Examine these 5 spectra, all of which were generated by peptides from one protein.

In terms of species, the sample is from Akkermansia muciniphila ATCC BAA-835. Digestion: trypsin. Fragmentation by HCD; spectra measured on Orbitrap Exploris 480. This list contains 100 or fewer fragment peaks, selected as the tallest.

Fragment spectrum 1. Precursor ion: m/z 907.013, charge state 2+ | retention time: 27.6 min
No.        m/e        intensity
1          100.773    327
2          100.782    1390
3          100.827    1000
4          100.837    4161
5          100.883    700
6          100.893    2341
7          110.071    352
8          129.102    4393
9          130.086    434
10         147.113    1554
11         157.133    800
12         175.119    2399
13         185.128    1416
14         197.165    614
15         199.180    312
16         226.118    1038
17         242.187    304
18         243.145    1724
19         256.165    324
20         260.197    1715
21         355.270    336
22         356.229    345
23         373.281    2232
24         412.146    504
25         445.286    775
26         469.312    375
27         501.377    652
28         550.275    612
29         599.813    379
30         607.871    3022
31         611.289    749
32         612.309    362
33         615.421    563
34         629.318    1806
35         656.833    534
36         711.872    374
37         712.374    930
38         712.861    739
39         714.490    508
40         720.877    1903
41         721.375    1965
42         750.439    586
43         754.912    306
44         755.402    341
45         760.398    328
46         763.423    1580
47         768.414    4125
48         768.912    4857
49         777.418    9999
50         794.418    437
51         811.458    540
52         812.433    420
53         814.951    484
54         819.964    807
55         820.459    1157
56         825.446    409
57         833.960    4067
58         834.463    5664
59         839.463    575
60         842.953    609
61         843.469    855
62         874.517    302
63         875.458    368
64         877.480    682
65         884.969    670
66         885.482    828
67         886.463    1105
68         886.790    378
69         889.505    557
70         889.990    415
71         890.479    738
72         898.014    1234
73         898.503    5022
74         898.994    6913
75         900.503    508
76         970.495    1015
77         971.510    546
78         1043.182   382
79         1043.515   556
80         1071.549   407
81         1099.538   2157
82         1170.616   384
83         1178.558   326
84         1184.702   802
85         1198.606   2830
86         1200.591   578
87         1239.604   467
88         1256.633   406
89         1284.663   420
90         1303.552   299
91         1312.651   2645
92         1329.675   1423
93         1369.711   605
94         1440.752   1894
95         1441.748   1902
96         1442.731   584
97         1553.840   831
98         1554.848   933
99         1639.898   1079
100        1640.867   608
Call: IAAGCGRPLMEVNKLIK - 99%
Annotated peaks: 147.11 = y1 +K | 260.20 = y2 +I | 373.28 = y3 +L | 501.38 = y4 +K | 615.42 = y5 +N | 714.49 = y6 +V | 1184.70 = y10 | 814.95 = y15(2+) | 185.13 = b2 +IA | 256.17 = b3 +A | 629.32 = b7 | 839.46 = b9 +PL | 970.50 = b10 +M | 1099.54 = b11 +E | 550.28 = b11(2+) | 1198.61 = b12 +V | 599.81 = b12(2+) | 1312.65 = b13 +N | 656.83 = b13(2+) | 1440.75 = b14 +K | 720.88 = b14(2+) | 1553.84 = b15 +L | 777.42 = b15(2+) | 833.96 = b16(2+) +I | 129.10 = y1-H2O | 130.09 = y1-NH3 | 242.19 = y2-H2O | 355.27 = y3-H2O | 711.87 = b14-H2O(2+) | 768.41 = b15-H2O(2+) | 768.91 = b15-NH3(2+) | 825.45 = b16-NH3(2+) | 157.13 = a2 | 811.46 = a9 | 1071.55 = a11 | 1170.62 = a12 | 1284.66 = a13 | 898.01 = p-H2O(2+) | 898.50 = p-NH3(2+) | 243.15 = internal-NK | 356.23 = internal-NKL | 469.31 = internal-NKLI | 721.38 = b14(2+) isotope | 834.46 = b16(2+) isotope | 1441.75 = b14 isotope | 1554.85 = b15 isotope

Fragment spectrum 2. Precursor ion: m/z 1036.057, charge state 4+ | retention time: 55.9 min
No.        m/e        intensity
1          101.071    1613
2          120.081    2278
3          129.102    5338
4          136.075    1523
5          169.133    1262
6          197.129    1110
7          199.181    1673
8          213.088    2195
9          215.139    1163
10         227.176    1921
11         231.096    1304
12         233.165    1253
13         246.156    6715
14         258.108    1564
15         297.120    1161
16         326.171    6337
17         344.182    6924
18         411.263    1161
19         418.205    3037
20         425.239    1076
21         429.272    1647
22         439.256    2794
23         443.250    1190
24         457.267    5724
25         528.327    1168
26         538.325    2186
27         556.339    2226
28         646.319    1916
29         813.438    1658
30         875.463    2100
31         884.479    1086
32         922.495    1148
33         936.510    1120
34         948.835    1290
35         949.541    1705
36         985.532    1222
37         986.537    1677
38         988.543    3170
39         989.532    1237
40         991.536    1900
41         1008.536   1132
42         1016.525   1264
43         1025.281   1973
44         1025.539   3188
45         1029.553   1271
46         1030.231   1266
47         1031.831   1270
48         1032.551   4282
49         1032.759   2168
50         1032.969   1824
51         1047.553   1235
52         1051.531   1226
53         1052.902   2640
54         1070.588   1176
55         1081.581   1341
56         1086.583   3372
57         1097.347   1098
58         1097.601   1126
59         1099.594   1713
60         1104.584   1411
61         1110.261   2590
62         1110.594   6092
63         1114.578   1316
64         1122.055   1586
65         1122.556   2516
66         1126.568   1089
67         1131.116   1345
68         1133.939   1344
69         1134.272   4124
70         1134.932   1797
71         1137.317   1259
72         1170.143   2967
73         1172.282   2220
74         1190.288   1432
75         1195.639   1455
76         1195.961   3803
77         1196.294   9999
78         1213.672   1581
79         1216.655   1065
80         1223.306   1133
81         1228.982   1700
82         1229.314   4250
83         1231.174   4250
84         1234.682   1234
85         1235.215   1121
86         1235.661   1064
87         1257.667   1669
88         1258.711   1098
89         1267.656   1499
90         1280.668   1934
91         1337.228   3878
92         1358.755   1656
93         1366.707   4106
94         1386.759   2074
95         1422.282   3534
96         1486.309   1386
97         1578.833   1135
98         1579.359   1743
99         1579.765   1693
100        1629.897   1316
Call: ETLLVADAATGQQAVNVAQTFDRAVNVTGIVLTKLDGDAR - 99%
Annotated peaks: 246.16 = y2 +AR | 418.21 = y4 +GD | 646.32 = y6 +LD | 875.46 = y8 +TK | 988.54 = y9 +L | 1358.76 = y13 | 949.54 = y18(2+) | 1131.12 = y21(2+) +TFD | 1337.23 = y25(2+) | 1386.76 = y26(2+) +V | 1422.28 = y27(2+) +A | 1486.31 = y28(2+) +Q | 1578.83 = y30(2+) +GQ | 1052.90 = y30(3+) | 1086.58 = y31(3+) +T | 1110.26 = y32(3+) +A | 1133.94 = y33(3+) +A | 1172.28 = y34(3+) +D | 1195.96 = y35(3+) +A | 1228.98 = y36(3+) +V | 231.10 = b2 +ET | 344.18 = b3 +L | 457.27 = b4 +L | 556.34 = b5 +V | 813.44 = b8 +ADA | 884.48 = b9 +A | 985.53 = b10 +T | 1070.59 = y10-NH3 | 213.09 = b2-H2O | 326.17 = b3-H2O | 439.26 = b4-H2O | 538.33 = b5-H2O | 429.27 = a4 | 197.13 = internal-TL-H2O | 199.18 = internal-LL-CO | 215.14 = internal-TL | 227.18 = internal-LL | 258.11 = internal-ADA | 101.07 = Imm-Q | 120.08 = Imm-F | 1110.59 = y32(3+) isotope | 1134.27 = y33(3+) isotope | 1196.29 = y35(3+) isotope | 1229.31 = y36(3+) isotope

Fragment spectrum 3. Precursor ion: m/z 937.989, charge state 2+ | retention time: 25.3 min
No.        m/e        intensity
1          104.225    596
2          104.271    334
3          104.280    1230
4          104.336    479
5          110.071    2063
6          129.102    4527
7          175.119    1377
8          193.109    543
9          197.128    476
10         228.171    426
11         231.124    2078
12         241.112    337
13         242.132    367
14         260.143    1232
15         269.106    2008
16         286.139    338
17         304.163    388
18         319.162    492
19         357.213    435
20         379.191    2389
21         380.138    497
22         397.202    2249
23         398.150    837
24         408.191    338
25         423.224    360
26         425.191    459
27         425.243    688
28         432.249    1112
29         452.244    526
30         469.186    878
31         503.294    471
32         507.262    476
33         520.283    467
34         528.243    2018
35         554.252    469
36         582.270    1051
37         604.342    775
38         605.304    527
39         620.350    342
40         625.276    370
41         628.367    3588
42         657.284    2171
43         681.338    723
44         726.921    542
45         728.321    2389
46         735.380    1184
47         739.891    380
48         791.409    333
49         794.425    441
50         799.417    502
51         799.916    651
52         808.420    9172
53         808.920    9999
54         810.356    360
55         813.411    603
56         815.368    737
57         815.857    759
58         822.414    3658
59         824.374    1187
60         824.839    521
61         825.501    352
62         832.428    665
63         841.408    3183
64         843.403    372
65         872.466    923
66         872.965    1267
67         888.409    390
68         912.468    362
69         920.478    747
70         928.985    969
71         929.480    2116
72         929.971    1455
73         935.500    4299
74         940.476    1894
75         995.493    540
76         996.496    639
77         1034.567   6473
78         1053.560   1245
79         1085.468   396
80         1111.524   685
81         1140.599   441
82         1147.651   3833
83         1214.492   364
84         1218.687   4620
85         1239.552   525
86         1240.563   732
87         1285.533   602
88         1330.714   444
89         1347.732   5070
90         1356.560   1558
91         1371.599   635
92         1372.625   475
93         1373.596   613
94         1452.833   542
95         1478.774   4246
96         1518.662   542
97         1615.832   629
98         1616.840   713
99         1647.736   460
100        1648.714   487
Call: MKHMEAIVLSMTAKER - 99%
Annotated peaks: 175.12 = y1 +R | 304.16 = y2 +E | 503.29 = y4 +AK | 604.34 = y5 +T | 735.38 = y6 +M | 822.41 = y7 +S | 935.50 = y8 +L | 1034.57 = y9 +V | 1147.65 = y10 +I | 1218.69 = y11 +A | 1347.73 = y12 +E | 1478.77 = y13 +M | 739.89 = y13(2+) | 1615.83 = y14 +H | 808.42 = y14(2+) | 872.47 = y15(2+) +K | 260.14 = b2 +MK | 397.20 = b3 +H | 528.24 = b4 +M | 657.28 = b5 +E | 728.32 = b6 +A | 841.41 = b7 +I | 940.48 = b8 +V | 1053.56 = b9 +L | 1140.60 = b10 +S | 1330.71 = y12-NH3 | 799.42 = y14-H2O(2+) | 242.13 = b2-H2O | 379.19 = b3-H2O | 824.37 = b7-NH3 | 813.41 = a7 | 928.99 = p-H2O(2+) | 929.48 = p-NH3(2+) | 241.11 = internal-HM-CO | 269.11 = internal-HM | 380.14 = internal-HME-H2O | 398.15 = internal-HME | 469.19 = internal-HMEA | 110.07 = Imm-H | 799.92 = y14-H2O(2+) isotope | 808.92 = y14(2+) isotope | 872.97 = y15(2+) isotope | 1616.84 = y14 isotope

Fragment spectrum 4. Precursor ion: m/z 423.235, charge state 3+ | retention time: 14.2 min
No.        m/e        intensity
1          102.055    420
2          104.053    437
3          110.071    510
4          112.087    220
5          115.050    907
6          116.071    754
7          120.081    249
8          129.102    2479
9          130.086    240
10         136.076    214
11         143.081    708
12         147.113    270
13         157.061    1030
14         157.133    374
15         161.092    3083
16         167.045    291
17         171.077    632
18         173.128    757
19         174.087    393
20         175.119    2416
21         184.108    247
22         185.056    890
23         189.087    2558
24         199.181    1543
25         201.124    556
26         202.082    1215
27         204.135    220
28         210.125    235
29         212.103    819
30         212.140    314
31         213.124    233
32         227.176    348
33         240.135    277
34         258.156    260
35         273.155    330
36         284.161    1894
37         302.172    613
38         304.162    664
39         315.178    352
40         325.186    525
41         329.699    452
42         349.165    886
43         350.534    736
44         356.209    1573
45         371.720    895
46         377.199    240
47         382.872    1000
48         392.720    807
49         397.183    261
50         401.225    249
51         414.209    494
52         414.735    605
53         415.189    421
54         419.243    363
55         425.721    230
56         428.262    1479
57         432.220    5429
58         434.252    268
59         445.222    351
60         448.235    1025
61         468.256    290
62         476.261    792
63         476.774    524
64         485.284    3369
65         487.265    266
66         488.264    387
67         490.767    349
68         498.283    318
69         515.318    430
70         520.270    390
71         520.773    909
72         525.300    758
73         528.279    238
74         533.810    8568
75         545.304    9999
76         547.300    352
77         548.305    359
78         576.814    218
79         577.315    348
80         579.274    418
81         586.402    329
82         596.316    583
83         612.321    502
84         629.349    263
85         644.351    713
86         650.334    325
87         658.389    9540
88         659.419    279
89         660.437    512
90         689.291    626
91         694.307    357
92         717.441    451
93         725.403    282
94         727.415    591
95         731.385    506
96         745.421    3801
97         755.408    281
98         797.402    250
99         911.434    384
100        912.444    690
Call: SNPNLLNPSRR - 99%
Annotated peaks: 175.12 = y1 +R | 258.16 = y4(2+) +PSR | 629.35 = y5 +N | 315.18 = y5(2+) | 371.72 = y6(2+) +L | 428.26 = y7(2+) +L | 485.28 = y8(2+) +N | 533.81 = y9(2+) +P | 356.21 = y9(3+) | 202.08 = b2 +SN | 401.23 = y3-NH3 | 498.28 = y4-NH3 | 612.32 = y5-NH3 | 725.40 = y6-NH3 | 476.77 = y8-NH3(2+) | 525.30 = y9-NH3(2+) | 185.06 = b2-NH3 | 174.09 = a2 | 325.19 = internal-PNL | 112.09 = Imm-R-NH3
Likely also present: DNATHSPAGPFR [z=3] - 419.24 = y3 | 476.26 = y4 | 547.30 = y5 | 644.35 = y6 | 731.39 = y7

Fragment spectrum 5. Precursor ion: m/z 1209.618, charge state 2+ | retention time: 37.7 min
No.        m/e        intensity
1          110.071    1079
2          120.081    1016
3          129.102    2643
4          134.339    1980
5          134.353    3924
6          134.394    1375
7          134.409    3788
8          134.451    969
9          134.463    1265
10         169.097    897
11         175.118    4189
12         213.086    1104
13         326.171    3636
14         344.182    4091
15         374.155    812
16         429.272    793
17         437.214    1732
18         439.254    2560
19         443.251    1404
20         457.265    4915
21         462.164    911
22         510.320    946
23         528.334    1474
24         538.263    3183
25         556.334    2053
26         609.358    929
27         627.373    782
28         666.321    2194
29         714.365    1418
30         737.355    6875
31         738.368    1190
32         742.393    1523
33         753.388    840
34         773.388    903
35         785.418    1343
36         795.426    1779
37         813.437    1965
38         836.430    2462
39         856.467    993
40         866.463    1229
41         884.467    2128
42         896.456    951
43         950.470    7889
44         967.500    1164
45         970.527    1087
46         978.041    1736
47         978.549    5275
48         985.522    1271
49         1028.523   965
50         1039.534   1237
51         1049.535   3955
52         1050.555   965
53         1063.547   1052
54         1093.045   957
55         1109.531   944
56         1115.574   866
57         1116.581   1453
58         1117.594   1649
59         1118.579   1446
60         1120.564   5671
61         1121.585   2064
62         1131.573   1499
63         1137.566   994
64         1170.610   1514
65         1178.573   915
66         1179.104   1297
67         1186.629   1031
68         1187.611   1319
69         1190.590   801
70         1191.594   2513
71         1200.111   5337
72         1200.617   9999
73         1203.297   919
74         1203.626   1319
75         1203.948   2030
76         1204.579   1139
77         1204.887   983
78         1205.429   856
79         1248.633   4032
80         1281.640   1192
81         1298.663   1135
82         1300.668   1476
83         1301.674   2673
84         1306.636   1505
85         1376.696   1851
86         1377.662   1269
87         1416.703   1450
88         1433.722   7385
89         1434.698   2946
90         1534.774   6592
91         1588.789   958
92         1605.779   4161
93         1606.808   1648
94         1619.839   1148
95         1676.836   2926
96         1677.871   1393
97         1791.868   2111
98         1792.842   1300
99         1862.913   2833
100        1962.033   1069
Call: ETLLVADAATGQQAVNVAQTFDR - 99%
Annotated peaks: 175.12 = y1 +R | 437.21 = y3 +FD | 538.26 = y4 +T | 666.32 = y5 +Q | 737.36 = y6 +A | 836.43 = y7 +V | 950.47 = y8 +N | 1049.54 = y9 +V | 1120.56 = y10 +A | 1248.63 = y11 +Q | 1376.70 = y12 +Q | 1433.72 = y13 +G | 1534.77 = y14 +T | 1676.84 = y16 +AA | 1791.87 = y17 +D | 1862.91 = y18 +A | 344.18 = b3 +ETL | 457.27 = b4 +L | 556.33 = b5 +V | 627.37 = b6 +A | 742.39 = b7 +D | 813.44 = b8 +A | 884.47 = b9 +A | 985.52 = b10 +T | 1170.61 = b12 +GQ | 1298.66 = b13 +Q | 1416.70 = y13-NH3 | 1588.79 = y15-NH3 | 213.09 = b2-H2O | 326.17 = b3-H2O | 439.25 = b4-H2O | 609.36 = b6-H2O | 795.43 = b8-H2O | 866.46 = b9-H2O | 967.50 = b10-H2O | 1281.64 = b13-NH3 | 429.27 = a4 | 1200.62 = p-H2O(2+) | 120.08 = Imm-F

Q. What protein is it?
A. Signal recognition particle protein (ffh, B2UPS9).

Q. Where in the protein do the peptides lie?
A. ETLLVADAATGQQAVNVAQTFDR (214-236), ETLLVADAATGQQAVNVAQTFDRAVNVTGIVLTKLDGDAR (214-253), MKHMEAIVLSMTAKER (371-386), SNPNLLNPSRR (387-397), IAAGCGRPLMEVNKLIK (400-416).

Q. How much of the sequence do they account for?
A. Coverage by residue: 84 of 479 (18%).